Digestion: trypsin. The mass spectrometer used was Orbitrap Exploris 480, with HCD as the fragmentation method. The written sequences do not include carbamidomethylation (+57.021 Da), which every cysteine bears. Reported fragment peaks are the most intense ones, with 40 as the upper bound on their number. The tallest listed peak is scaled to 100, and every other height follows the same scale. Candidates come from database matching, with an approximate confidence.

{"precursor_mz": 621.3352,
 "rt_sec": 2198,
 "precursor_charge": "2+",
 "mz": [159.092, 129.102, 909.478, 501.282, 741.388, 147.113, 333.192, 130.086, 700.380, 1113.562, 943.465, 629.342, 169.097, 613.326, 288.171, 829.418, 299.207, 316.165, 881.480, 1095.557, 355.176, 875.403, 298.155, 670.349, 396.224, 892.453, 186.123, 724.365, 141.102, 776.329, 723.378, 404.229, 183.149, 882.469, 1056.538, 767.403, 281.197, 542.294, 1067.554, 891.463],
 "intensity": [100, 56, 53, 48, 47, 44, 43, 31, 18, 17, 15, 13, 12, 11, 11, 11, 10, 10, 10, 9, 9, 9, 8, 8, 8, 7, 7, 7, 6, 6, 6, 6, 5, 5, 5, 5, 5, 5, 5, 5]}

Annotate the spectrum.
y1 (147.113); y2 (333.192); y3 (404.229); y4 (501.282); y6 (629.342); y7 (700.380); y8 (829.418); y9 (943.465); y10 (1056.538); y11 (1113.562); b2 (186.123); b3 (299.207); b5 (542.294); b6 (613.326); b7 (670.349); b8 (741.388); b10 (909.478); b11 (1095.557); y1-H2O (129.102); y1-NH3 (130.086); y2-NH3 (316.165); b2-NH3 (169.097); b3-H2O (281.197); b4-NH3 (396.224); b8-H2O (723.378); b8-NH3 (724.365); b10-H2O (891.463); b10-NH3 (892.453); a10 (881.480); internal PAW (355.176); immonium W (159.092)

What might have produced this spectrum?
KGLNEAGAPAWK 99%

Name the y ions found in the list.
y1, y2, y3, y4, y6, y7, y8, y9, y10 and y11.

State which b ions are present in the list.
b2, b3, b5, b6, b7, b8, b10 and b11.

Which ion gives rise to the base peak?
m/z 159.092 is due to immonium W, that is, the immonium ion of tryptophan.